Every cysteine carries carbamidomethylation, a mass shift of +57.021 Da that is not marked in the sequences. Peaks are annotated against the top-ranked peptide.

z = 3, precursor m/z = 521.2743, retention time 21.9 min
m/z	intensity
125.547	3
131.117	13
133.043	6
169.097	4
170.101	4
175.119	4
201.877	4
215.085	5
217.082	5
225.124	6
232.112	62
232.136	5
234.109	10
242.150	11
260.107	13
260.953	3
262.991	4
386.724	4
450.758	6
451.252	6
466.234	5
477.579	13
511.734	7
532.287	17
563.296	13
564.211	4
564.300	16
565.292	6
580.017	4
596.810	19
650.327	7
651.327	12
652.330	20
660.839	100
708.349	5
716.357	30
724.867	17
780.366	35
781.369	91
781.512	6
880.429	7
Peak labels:
- 175.119: y1
- 225.124: b2-NH3
- 242.150: b2
- 386.724: y6++
- 450.758: y7++
- 532.287: y8++
- 596.810: y9++
- 652.330: y10-NH3++
- 660.839: y10++
- 716.357: y11-NH3++
- 724.867: y11++
Top hit: LQQEYQAREQLR [0.99]
Modifications: none
Bond coverage: 7 of 11
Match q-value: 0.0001
Source protein: MIF4G domain-containing protein (MIF4GD, A9UHW6)
Protein positions: 83-94
Organism: Homo sapiens
Observed mass: 1560.801 Da

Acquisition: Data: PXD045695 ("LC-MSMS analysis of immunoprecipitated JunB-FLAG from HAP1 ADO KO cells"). Derived from Homo sapiens. Recorded for this sample: strain: HAP1; material: cells; genotype: ADO knockout, transfected with JUNB-FLAG plasmid; health: chronic myelogenous leukemia derived cell line; treatment: non-targeting control siRNA; dose: 25 nM siRNA; medium: IMDM; extract: JUNB-FLAG immunoprecipitation (Flag-Trap), Arg-C digest. Instrument and fragmentation method: Orbitrap Eclipse, HCD.